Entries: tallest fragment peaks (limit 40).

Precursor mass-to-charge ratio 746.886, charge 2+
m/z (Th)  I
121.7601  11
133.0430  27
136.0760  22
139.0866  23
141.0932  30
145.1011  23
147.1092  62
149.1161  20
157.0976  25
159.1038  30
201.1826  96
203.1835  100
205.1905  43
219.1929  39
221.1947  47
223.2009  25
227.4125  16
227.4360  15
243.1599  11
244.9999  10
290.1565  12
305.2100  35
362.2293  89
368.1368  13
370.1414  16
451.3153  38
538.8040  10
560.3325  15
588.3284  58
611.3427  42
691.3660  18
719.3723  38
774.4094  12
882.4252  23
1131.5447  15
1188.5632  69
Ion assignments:
mz,ion
133.0430,imm(C(cam))
136.0760,imm(Y)
305.2100,intact tag
362.2293,b1
451.3153,y1
560.3325,a3
588.3284,b3
611.3427,y2
719.3723,b4
774.4094,y3
882.4252,b5
1131.5447,y6
Best hit: [iTRAQ8plex]-GPEMYC[Carbamidomethyl]K[iTRAQ8plex] (0.98)
Elemental formula: C51[13C]14H105N15[15N]2O18S2 | Monoisotopic mass: 1491.7675 Da | Intensity explained: 35% | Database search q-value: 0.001

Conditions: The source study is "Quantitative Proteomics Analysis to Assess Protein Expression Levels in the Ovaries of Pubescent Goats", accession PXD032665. Species of origin: Capra hircus. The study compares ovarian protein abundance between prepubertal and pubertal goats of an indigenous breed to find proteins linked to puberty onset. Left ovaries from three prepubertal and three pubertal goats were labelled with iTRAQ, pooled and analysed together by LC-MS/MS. Experimental condition: strain: Anhui white goat; material: ovary; itraq mix: prepubertal and pubertal ovaries. The digestion used trypsin. Acquisition instrument: Q Exactive HF.